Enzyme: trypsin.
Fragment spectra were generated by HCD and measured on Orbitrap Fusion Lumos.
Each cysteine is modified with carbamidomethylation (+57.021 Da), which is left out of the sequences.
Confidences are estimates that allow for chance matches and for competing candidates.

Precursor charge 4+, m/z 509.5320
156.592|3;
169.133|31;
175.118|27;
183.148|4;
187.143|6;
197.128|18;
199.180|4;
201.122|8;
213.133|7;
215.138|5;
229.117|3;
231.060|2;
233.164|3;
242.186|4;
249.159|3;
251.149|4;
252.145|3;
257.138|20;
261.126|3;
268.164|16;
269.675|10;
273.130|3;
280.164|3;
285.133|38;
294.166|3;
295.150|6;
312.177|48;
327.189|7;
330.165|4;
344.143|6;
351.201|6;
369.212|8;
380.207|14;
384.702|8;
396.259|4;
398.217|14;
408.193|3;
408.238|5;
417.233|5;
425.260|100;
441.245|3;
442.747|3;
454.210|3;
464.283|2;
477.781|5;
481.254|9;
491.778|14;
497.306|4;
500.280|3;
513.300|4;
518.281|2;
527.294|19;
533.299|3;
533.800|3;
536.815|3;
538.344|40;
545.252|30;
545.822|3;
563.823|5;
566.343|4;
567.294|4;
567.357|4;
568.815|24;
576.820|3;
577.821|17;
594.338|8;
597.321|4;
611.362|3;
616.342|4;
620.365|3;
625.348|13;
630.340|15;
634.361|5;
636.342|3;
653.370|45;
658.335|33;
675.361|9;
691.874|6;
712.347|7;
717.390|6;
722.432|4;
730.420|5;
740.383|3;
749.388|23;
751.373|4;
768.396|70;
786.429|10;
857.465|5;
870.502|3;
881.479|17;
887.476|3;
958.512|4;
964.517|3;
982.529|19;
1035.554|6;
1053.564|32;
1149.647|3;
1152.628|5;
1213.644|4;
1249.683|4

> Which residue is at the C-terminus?
R, arginine.

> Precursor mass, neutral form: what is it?
2034.099 Da, calculated as (m/z − 1.00728) × 4.

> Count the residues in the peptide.
Number of residues: 17.

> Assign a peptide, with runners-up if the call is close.
HFLM[Oxidation]IKPVATLDDILHR (prob. 99%)

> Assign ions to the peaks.
y3 (425.260), y6 (768.396), y2 (312.177), y5 (653.370), y4 (538.344), b2 (285.133), b5 (658.335), y9 (1053.564), int(PV-CO) (169.133), b4 (545.252), y1 (175.118), b10-H2O(2+) (568.815), b13(2+) (749.388), a2 (257.138), b9(2+) (527.294), y8 (982.529), int(PV) (197.128), b10(2+) (577.821), y7 (881.479), int(PVA) (268.164), a5 (630.340), b3 (398.217), b8(2+) (491.778), b3-H2O (380.207), y11(2+) (625.348), b6 (786.429), y4(2+) (269.675), b4-CH4SO (481.254), int(LD-CO) (201.122), y6(2+) (384.702), b5-CH4SO (594.338), int(PVAT) (369.212), y3(2+) (213.133), y5(2+) (327.189), y2-NH3 (295.150), int(TL-CO) (187.143), b12(2+) (691.874), y9-H2O (1035.554), int(LDD) (344.143), y10 (1152.628), y3-NH3 (408.238), int(TL) (215.138), y11(3+) (417.233), b11(2+) (634.361), int(LH) (251.149), y6-NH3 (751.373), b6-CH4SO (722.432), int(KPVA) (396.259), y11-H2O(2+) (616.342), y11 (1249.683), int(TLD) (330.165), int(PVATLD) (597.321), int(IK) (242.186), y2(2+) (156.592), y8-H2O (964.517), int(FLM[Oxidation]) (408.193), b4(2+) (273.130), int(LD) (229.117), y10(2+) (576.820), y7(2+) (441.245), y5-NH3 (636.342), b13-H2O(2+) (740.383), int(LM[Oxidation]) (261.126), y2-H2O (294.166), y9-H2O(2+) (518.281), int(DD) (231.060)

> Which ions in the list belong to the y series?
y1, y2, y3, y4, y5, y6, y7, y8, y9, y10 and y11.

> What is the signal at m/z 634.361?
Peak m/z 634.361 -> b11(2+): the first 11 residues (HFLMIKPVATL), charge 2+.

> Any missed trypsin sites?
No, none.